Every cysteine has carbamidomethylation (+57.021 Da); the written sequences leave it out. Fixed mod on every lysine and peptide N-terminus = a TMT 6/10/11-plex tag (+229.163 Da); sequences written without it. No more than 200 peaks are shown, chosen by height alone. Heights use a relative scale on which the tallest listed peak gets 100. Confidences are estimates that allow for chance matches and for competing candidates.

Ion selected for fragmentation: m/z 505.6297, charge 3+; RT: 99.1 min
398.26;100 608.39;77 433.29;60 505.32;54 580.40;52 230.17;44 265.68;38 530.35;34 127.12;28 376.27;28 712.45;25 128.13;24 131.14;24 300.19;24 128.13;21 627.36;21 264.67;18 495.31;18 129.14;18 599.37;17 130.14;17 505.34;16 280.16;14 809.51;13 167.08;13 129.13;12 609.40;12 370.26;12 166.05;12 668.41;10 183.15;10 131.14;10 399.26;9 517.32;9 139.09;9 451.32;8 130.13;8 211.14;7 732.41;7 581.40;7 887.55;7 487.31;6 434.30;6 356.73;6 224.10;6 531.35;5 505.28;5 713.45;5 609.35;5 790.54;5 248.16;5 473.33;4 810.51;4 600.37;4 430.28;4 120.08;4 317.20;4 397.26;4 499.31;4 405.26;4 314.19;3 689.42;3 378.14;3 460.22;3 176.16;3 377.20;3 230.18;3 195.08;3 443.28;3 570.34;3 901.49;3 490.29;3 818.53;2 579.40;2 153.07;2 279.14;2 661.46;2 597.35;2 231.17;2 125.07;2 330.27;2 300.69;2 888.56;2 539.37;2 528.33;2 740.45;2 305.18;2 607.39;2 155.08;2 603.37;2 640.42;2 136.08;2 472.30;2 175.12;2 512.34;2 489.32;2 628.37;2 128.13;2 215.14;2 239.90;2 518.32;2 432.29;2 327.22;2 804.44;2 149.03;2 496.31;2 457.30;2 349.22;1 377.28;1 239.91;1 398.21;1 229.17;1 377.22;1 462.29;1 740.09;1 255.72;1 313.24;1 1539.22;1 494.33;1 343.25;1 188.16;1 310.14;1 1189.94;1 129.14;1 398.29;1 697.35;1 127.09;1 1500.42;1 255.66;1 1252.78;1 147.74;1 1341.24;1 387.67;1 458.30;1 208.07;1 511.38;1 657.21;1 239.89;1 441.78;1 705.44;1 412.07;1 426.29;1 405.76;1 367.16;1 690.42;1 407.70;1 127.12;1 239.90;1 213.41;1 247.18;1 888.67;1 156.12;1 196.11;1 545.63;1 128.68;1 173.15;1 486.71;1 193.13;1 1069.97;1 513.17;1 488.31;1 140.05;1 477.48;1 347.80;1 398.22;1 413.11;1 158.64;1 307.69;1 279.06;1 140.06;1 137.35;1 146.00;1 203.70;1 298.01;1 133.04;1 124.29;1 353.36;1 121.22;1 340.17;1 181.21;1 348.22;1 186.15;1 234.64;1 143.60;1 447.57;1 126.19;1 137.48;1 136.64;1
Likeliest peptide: PAPLPLS(+79.97)PGK
Chance of being right: 90%
Runners-up: none
Chemical formula: C62[13C]8H118N13[15N]2O19P | Mass error: -0.2 ppm | Explained intensity: 67% | Bond coverage: 9 of 9 | Measured neutral mass: 1513.867 Da
Annotation:
| m/z | ion |
|---|---|
| 398.26 | b2 |
| 608.39 | b4 |
| 433.29 | y2 |
| 580.40 | a4 |
| 230.17 | tag ion |
| 265.68 | y3^2 |
| 530.35 | y3 |
| 127.12 | reporter ion |
| 376.27 | y1 |
| 712.45 | y5-98 |
| 128.13 | reporter ion |
| 131.14 | reporter ion |
| 300.19 | y4-98^2 |
| 128.13 | reporter ion |
| 495.31 | b3 |
| 129.14 | reporter ion |
| 599.37 | y4-98 |
| 130.14 | reporter ion |
| 809.51 | y6-98 |
| 129.13 | reporter ion |
| 609.40 | b4 isotope |
| 370.26 | a2 |
| 183.15 | internal-PL-28 |
| 131.14 | reporter ion |
| 399.26 | b2 isotope |
| 130.13 | reporter ion |
| 211.14 | internal-PL |
| 581.40 | a4 isotope |
| 887.55 | b7-98 |
| 434.30 | y2 isotope |
| 356.73 | y5-98^2 |
| 531.35 | y3 isotope |
| 713.45 | y5-98 isotope |
| 790.54 | a6 |
| 810.51 | y6-98 isotope |
| 600.37 | y4-98 isotope |
| 405.26 | y6-98^2 |
| 378.14 | internal-PLS(+79.97) |
| 818.53 | b6 |
| 231.17 | tag ion isotope |
| 300.69 | y4-98^2 isotope |
| 888.56 | b7-98 isotope |
| 155.08 | internal-PG |
| 512.34 | y3-18 |
| 128.13 | reporter ion |
| 327.22 | b1 |
| 496.31 | b3 isotope |
| 377.28 | y1 isotope |
| 129.14 | reporter ion |
| 697.35 | y4 |
| 127.09 | internal-PG-28 |
| 705.44 | b5 |
| 405.76 | y6-98^2 isotope |
| 127.12 | reporter ion |
| 340.17 | y4-18^2 |

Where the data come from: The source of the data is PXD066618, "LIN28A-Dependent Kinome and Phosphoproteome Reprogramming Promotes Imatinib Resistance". Sampled organism(s): Homo sapiens. Digestion of the proteins employed trypsin. Run on Q Exactive Plus, fragmented with HCD.